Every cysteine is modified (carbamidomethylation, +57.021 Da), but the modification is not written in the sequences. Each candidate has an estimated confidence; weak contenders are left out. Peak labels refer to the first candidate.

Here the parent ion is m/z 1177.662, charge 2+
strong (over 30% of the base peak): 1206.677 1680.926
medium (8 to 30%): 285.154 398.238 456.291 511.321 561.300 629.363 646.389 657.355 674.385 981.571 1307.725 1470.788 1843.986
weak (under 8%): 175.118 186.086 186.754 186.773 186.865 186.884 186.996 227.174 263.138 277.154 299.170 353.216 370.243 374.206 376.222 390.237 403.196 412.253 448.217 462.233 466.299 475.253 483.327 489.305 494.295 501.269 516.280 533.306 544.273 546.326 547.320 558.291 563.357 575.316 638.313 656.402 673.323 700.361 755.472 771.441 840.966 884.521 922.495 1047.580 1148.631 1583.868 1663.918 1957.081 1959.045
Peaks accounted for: 175.118 -> y1, 186.086 -> internal GQ, 227.174 -> internal IL, 277.154 -> internal LY, 285.154 -> b3, 299.170 -> internal GQI, 370.243 -> a4, 374.206 -> internal LYP, 390.237 -> internal ILY, 398.238 -> b4, 412.253 -> internal GQIL, 456.291 -> y4, 475.253 -> internal PIYT, 483.327 -> a5, 494.295 -> b5-17, 511.321 -> b5, 638.313 -> internal PQPEVS, 646.389 -> a6, 656.402 -> y6, 657.355 -> b6-17, 674.385 -> b6, 700.361 -> internal PIYTPQ, 755.472 -> y7, 771.441 -> b7, 840.966 -> y15^2+, 884.521 -> b8, 922.495 -> y16^2+, 981.571 -> y9, 1047.580 -> b9, 1148.631 -> b10, 1206.677 -> y11, 1307.725 -> y12, 1470.788 -> b13, 1583.868 -> y14, 1680.926 -> y15, 1843.986 -> y16, 1957.081 -> y17
Likeliest peptide: VGQILYPIYTPQPEVSIPALR, probability 99%
Modifications: none
Formula: C111H176N26O30
Theoretical neutral mass: 2353.3046 Da
Explained intensity: 79%
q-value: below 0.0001
Order not shown by the fragments: V1-Q3, P11-Q12, S16-I17, P18-L20

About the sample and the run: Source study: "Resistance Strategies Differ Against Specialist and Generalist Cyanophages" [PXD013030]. Conditions of this sample: organism: Synechococcus; treatment: cyanophage infection. Peptides were generated by digestion with trypsin. Setup: Q Exactive, HCD.